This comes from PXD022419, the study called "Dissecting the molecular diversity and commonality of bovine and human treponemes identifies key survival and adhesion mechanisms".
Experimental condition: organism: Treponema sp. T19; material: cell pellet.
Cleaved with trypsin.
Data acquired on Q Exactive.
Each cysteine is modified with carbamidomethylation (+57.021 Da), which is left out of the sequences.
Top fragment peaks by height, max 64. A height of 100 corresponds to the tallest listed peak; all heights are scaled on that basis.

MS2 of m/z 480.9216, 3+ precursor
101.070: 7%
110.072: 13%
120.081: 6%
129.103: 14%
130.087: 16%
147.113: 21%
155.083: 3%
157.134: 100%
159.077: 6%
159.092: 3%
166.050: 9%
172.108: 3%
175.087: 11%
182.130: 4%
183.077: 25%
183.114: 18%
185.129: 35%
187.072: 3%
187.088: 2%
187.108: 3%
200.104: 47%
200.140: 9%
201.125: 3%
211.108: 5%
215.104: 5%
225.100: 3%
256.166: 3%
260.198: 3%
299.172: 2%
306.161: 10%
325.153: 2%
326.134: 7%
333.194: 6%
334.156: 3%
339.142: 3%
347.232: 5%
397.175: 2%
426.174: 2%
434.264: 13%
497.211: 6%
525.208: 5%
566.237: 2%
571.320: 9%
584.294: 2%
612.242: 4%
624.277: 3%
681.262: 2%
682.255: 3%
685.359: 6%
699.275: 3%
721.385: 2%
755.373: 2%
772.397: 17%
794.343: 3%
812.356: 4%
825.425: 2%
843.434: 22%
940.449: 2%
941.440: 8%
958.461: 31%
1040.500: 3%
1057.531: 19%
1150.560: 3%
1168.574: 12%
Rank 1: ALAQVDASNHSSLK
P(correct): 99%
Chemical formula: C60H101N19O22
Theoretical neutral mass: 1439.7369 Da
Error: +4.2 ppm
Bond coverage: 12 of 13
Measured neutral mass: 1439.743 Da
Order not shown by the fragments: A1-L2
Fragment ions:
147.113 → y1
260.198 → y2
347.232 → y3
434.264 → y4
571.320 → y5
685.359 → y6
772.397 → y7
843.434 → y8
958.461 → y9
1057.531 → y10
185.129 → b2
256.166 → b3
129.103 → y1-H2O
130.087 → y1-NH3
755.373 → y7-NH3
825.425 → y8-H2O
940.449 → y9-H2O
941.440 → y9-NH3
1040.500 → y10-NH3
584.294 → y11-H2O^2
157.134 → a2
159.077 → int AS
172.108 → int AQ-CO
183.114 → int SL-H2O
187.072 → int DA
187.108 → int VD-CO
200.104 → int AQ
201.125 → int SL
215.104 → int VD
225.100 → int HS
299.172 → int AQV
339.142 → int SNH
426.174 → int SNHS
101.070 → immonium Q
110.072 → immonium H